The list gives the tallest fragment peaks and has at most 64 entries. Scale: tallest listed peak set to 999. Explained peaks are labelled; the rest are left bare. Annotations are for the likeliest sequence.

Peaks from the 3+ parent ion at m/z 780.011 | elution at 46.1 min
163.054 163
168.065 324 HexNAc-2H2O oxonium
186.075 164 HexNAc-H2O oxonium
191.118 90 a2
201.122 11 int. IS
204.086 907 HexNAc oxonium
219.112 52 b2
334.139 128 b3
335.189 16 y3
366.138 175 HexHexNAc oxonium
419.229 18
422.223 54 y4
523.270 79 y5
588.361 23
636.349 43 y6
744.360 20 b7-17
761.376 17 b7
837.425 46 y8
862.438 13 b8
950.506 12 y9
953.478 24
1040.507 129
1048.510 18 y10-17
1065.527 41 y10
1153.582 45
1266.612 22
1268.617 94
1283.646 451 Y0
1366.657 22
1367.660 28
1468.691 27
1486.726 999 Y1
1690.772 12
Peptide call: AFDISN[Glycan:HexNAc2Hex4]LTSSTK
P(correct): 0.90
Modified residues: an N-glycan of composition HexNAc2Hex4 on N6 | Formula: C95H156N16O51 | Intensity explained: 86% | Order not shown by the fragments: A1-F2, S5-N6, S10-K12

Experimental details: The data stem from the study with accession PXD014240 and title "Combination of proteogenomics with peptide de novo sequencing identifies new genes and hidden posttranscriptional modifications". The sample originates from Sordaria macrospora. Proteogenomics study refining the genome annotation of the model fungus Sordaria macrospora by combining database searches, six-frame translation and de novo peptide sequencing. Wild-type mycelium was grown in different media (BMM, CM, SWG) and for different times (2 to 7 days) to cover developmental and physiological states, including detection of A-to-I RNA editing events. Sample details: strain: R19027 (wild type); genotype: wild type; genome: PRJNA391581; material: mycelium; time: 7 days; medium: BMM liquid medium; method: trypsin digestion, pH 8. Protein digestion was performed with trypsin.